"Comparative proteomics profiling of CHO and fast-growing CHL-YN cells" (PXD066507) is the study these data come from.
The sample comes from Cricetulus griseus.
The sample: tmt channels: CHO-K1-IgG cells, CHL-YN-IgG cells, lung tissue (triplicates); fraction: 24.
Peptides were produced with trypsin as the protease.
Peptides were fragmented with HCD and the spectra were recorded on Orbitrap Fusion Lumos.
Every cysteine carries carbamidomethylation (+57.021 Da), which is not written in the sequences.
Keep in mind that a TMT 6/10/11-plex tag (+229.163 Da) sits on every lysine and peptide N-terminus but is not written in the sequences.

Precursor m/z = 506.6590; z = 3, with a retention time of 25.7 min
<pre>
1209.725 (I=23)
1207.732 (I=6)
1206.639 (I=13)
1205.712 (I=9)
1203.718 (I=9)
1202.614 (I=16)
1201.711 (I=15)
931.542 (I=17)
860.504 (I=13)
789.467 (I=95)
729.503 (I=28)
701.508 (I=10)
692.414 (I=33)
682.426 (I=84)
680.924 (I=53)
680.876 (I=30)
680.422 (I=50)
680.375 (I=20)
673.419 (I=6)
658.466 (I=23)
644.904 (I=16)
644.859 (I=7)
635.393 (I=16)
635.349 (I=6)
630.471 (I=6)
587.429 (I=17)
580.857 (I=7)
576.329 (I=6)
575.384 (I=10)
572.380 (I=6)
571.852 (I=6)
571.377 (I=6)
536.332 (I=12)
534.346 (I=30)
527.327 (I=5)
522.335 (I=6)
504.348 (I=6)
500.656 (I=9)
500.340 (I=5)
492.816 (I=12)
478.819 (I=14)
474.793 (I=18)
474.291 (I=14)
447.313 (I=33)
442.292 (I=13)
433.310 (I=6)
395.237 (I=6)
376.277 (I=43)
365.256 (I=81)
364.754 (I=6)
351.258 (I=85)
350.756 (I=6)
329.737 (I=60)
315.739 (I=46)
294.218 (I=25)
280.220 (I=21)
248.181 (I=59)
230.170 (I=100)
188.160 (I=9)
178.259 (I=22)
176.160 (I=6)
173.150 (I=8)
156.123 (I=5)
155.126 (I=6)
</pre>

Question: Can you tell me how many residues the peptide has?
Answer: A total of 9 residues.

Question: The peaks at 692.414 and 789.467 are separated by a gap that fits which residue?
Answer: The residue mass of proline (P) is 97.053, which matches the gap of 97.053.

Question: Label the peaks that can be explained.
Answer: y1 +K at 376.277, y2 +A at 447.313, y3 +S at 534.346, y4 +T at 635.393, y5 +G at 692.414, y6 +P at 789.467, y6^2+ at 395.237, y7 +A at 860.504, y8 +A at 931.542, b1 +K at 587.429, b1^2+ at 294.218, b2 +A at 658.466, b2^2+ at 329.737, b3 +A at 729.503, b3^2+ at 365.256, b5^2+ +PG at 442.292, b6^2+ +T at 492.816, b7^2+ +S at 536.332, b8^2+ +A at 571.852, b7-H2O^2+ at 527.327, a2 at 630.471, a3 at 701.508, prec-H2O^3+ at 500.656, whole tag at 230.170

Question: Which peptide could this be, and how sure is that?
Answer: KAAPGTSAK
Est. probability: 0.99